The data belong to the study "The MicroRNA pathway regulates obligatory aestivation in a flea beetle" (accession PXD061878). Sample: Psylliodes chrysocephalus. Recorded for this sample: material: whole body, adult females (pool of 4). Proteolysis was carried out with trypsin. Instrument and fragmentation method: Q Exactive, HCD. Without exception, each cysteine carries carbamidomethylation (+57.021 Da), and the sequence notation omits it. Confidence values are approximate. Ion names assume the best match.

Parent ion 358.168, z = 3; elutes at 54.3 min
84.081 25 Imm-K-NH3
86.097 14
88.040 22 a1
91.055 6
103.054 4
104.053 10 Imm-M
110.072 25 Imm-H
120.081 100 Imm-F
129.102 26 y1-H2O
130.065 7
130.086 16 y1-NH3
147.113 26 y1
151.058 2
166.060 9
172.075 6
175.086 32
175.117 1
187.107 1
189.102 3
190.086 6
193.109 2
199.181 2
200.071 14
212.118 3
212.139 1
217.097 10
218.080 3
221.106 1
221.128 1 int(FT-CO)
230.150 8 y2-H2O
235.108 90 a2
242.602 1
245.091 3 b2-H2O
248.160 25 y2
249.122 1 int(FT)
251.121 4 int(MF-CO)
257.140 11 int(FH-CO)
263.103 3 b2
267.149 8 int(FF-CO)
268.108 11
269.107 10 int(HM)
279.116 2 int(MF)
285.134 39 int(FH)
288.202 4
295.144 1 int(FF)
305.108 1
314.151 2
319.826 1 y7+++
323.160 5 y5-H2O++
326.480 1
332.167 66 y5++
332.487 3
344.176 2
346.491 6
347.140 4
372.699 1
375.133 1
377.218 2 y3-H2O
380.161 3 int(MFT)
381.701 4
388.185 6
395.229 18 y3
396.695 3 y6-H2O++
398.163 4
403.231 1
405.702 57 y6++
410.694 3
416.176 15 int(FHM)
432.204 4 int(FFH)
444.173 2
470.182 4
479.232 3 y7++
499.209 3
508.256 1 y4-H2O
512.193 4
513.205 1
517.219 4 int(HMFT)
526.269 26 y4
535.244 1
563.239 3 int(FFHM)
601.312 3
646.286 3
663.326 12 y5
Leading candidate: DFFHMFTK
Estimated probability: 99%
Lower-ranked matches: none
Modified residues: none | Measured neutral mass: 1071.482 Da | Residues the ladder does not order: none